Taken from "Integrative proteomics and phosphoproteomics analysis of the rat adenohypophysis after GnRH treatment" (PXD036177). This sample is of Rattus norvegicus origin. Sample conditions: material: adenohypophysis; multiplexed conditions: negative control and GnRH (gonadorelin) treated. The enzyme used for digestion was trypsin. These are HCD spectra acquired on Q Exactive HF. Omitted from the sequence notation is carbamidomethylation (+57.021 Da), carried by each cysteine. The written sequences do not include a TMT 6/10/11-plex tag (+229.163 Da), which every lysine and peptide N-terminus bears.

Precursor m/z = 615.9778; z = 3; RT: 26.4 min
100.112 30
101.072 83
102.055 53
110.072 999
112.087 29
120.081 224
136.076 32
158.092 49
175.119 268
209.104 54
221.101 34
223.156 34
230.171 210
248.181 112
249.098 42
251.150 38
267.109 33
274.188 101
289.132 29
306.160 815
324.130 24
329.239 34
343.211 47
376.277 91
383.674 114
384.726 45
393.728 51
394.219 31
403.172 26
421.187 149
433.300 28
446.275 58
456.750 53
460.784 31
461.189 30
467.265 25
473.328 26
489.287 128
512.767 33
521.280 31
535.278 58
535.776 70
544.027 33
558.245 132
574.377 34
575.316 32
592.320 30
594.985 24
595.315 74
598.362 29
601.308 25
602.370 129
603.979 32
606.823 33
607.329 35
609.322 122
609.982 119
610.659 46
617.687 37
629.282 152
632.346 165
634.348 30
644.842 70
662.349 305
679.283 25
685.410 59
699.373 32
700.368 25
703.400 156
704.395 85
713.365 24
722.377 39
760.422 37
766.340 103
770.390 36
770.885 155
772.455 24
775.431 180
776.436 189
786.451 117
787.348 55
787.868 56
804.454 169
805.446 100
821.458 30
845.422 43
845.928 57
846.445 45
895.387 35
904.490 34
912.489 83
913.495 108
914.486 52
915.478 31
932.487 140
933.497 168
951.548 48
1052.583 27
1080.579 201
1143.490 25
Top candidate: TGTITTFEHAHN[+0.9840]MR
Reliability: 0.99
Alternatives: none close
Error: +4.0 ppm; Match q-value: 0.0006; Order taken from the database: T1-T3, T6-F7
Peak identities: {"imm H": 110.072, "y2": 306.160, "y1": 175.119, "imm F": 120.081, "cleaved tag": 230.171, "b8": 1080.579, "b12^2+": 770.885, "y5": 629.282, "y3": 421.187, "y4": 558.245, "b4": 602.370, "b3": 489.287, "b9^2+": 609.322, "b6-H2O": 786.451, "y6^2+": 383.674, "y6": 766.340, "b10^2+": 644.842, "b5-H2O": 685.410, "int HA": 209.104, "imm E": 102.055, "y1-NH3": 158.092, "int EH-H2O": 249.098, "y7": 895.387, "a4": 574.377, "int EH": 267.109, "int HAHN[+0.9840]": 461.189, "y2-NH3": 289.132, "imm R-NH3": 112.087, "a8": 1052.583, "y9": 1143.490, "b11^2+": 713.365, "int AHN[+0.9840]": 324.130}